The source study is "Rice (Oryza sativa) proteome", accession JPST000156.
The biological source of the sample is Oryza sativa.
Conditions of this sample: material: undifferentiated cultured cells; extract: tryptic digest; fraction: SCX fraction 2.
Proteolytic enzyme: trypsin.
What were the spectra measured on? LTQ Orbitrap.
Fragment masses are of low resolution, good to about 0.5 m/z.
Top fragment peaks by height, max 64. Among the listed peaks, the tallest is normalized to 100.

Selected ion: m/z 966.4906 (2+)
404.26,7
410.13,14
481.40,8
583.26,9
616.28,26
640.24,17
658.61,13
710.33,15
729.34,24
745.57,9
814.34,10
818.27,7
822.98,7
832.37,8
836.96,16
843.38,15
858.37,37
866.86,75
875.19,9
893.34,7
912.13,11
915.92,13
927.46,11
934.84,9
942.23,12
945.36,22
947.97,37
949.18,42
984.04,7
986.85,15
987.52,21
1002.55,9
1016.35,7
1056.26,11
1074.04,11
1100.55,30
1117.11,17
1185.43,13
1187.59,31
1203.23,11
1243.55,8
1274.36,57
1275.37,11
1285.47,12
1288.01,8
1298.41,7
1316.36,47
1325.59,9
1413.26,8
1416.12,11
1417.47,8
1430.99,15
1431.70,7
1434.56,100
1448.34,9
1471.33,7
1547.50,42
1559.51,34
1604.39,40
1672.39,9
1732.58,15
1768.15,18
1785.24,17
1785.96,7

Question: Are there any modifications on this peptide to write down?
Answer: Yes, namely carbamidomethylation on C7.

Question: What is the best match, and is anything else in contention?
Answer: AQGAGLC[Carbamidomethyl]SSIEELDQLIK (secure, 99%)

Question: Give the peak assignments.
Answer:
616.28: y5
640.24: b7-18
729.34: y6
814.34: b9-18
832.37: b9
858.37: y7
866.86: y16^2
927.46: b10-18
945.36: b10
987.52: y8
1056.26: b11-18
1100.55: y9
1185.43: b12-18
1187.59: y10
1203.23: b12
1274.36: y11
1275.37: y11 isotope
1298.41: b13-18
1316.36: b13
1417.47: y12-17
1431.70: b14
1434.56: y12
1547.50: y13
1559.51: b15
1604.39: y14
1732.58: y16
1785.96: b17

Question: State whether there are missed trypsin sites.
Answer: Zero missed sites.

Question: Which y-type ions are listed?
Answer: y5, y6, y7, y8, y9, y10, y11, y12, y13, y14 and y16.

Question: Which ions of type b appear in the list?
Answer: b9, b10, b12, b13, b14, b15 and b17.